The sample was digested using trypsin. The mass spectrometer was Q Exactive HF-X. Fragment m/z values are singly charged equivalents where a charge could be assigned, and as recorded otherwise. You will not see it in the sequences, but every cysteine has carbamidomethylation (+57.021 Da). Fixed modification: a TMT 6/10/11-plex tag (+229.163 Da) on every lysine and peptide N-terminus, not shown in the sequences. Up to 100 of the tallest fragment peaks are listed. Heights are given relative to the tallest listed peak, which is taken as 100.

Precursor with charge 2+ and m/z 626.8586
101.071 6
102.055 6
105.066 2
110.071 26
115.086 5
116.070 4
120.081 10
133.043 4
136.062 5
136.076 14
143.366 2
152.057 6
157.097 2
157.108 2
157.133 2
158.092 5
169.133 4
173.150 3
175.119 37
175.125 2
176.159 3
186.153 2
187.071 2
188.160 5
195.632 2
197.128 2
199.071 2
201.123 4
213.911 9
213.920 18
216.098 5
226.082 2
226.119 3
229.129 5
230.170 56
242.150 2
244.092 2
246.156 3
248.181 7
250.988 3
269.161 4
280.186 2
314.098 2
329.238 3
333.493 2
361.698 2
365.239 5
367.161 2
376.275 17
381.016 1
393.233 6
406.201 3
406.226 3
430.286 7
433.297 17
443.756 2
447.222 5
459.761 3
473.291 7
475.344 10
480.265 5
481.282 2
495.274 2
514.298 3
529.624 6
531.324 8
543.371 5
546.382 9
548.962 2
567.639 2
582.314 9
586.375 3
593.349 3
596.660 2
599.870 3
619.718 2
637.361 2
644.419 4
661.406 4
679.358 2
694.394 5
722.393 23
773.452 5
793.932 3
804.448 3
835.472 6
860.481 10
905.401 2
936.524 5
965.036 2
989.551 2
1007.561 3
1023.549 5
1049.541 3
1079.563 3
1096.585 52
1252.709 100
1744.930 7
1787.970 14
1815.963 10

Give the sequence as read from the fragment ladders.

At charge 2+, a precursor m/z of 626.8586 gives a neutral mass of 1251.703 Da.

Here is the y series, read from the C-terminus and starting from water plus a proton (19.018):
y1 175.119: +156.101 = R
y2 246.156: +71.037 = A
y? 531.324: +285.168 = residues not identified by this step
y? 773.452: +242.128 = tentatively E + L/I, order unknown
y? 860.481: +87.029 = S
From the last y ion to the whole peptide (MH+): 392.23 = Y with the terminal +229.16

b series, read from the N-terminus, beginning at a proton (1.007):
b1 393.233: +392.226 = Y with the terminal +229.16
b2 480.265: +87.032 = S
b3 593.349: +113.084 = L/I
b4 722.393: +129.044 = E
b5 835.472: +113.079 = L/I
b6 936.524: +101.052 = T
b7 1007.561: +71.037 = A
Last b ion to whole peptide (MH+, less water): 227.14 = tentatively A + R, or L/I + N, or Q + V, order unknown

YSLELTAAR, calculated mass 1251.703 Da, is the peptide that was matched. The masses do not tell L from I, so that choice is not read from the ladders.

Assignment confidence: high, 99%
Peak annotations:
1252.709 precursor
230.170 tag ion
175.119 y1
722.393 b4
136.076 Imm-Y
860.481 y8
531.324 y5
835.472 b5
393.233 b1
102.055 Imm-E
480.265 b2
229.129 y2-NH3
936.524 b6
773.452 y7
694.394 a4
365.239 a1
158.092 y1-NH3
593.349 b3
1007.561 b7
246.156 y2
514.298 y5-NH3
157.108 y1-H2O
989.551 b7-H2O